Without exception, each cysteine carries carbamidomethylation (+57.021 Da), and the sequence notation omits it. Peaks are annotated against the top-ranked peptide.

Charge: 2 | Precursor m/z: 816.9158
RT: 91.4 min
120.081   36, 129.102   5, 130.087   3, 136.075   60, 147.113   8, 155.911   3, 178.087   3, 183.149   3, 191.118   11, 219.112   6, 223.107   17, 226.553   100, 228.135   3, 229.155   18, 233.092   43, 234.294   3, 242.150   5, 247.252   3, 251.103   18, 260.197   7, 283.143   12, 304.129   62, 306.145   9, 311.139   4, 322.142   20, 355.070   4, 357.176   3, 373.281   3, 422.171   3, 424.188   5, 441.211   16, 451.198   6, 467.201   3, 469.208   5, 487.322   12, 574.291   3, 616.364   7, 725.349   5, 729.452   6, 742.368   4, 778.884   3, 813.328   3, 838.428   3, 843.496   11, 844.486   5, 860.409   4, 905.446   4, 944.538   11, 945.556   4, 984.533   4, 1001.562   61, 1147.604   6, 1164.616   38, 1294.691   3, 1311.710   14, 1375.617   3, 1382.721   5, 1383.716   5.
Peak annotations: y1 +K (147.113), y2 +L (260.197), y3 +L (373.281), y4 +N (487.322), y5 +E (616.364), y6 +L (729.452), y7 +N (843.496), y8 +T (944.538), y9 +G (1001.562), y10 +Y (1164.616), y11 +F (1311.710), y12 +A (1382.721), b2 +YS (251.103), b3 +A (322.142), b4 +F (469.208), y1-H2O (129.102), y1-NH3 (130.087), y9-NH3 (984.533), y10-NH3 (1147.604), b2-H2O (233.092), b3-H2O (304.129), b4-H2O (451.198), a2 (223.107), a4 (441.211), int AF-CO (191.118), int AF (219.112), int NL (228.135), int FY-CO (283.143), int SAF (306.145), int FY (311.139), int NLE (357.176), F immonium (120.081), Y immonium (136.075), y12 iso1 (1383.716)
Call: YSAFYGTNLENLLK
Posterior probability: 99%
Chemical formula: C76H113N17O23 | Share of listed intensity explained: 73% | Bond coverage: 12 of 13 | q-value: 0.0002 | Protein: Cysteine hydrolase (CBS1_01440, A0ABX5QQA4) | Organism: Fervidobacterium changbaicum | Order not shown by the fragments: Y1-S2

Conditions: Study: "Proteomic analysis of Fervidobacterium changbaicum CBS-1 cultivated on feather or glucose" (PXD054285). Sample origin: Fervidobacterium changbaicum. Experimental condition: strain: CBS-1; genome: CP026721. Proteolysis: trypsin. Instrument for these spectra: Orbitrap Exploris 480.